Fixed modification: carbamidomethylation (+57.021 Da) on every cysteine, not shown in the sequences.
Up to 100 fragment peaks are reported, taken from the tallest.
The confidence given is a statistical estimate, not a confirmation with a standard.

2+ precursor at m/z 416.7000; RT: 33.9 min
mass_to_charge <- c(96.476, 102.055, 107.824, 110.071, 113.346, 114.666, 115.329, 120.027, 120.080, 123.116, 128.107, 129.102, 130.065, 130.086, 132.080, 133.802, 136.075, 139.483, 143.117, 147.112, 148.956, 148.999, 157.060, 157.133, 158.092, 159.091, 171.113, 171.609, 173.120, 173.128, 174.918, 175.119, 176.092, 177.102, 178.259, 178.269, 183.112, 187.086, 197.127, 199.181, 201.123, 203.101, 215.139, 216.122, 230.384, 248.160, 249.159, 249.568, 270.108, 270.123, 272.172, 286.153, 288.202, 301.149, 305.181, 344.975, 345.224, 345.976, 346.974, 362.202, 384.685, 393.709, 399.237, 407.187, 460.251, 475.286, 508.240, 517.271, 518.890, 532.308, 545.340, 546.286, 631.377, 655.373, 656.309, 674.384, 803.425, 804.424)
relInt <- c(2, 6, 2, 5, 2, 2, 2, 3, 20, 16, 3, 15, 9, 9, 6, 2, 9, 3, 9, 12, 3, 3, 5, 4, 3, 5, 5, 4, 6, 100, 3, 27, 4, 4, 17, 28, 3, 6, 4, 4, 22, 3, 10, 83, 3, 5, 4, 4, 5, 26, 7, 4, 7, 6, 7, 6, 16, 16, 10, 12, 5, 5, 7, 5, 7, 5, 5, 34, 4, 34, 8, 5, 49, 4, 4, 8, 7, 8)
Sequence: EWGDGIR (confidence 0.90)
Monoisotopic mass: 831.3875 Da
Mass error: -2.5 ppm
Cleavages seen: 5 of 6
Ions assigned:
a1 102.055
y1-NH3 158.092
immonium W 159.091
y1 175.119
y2 288.202
y3 345.224
y4 460.251
y5 517.271
Further peaks fit a co-eluting peptide: SLVGLGGTK, charge 2, m/z 416.25; its peaks: y1 147.112, b2 201.123, y2 248.160, y3 305.181, y4 362.202, y5 475.286, y6 532.308, y7 631.377

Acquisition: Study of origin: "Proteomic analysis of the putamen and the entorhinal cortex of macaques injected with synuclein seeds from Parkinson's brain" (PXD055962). Sample conditions: organism: Papio (baboon). Digested with trypsin. MS instrument: Orbitrap Fusion Lumos | fragmentation: HCD.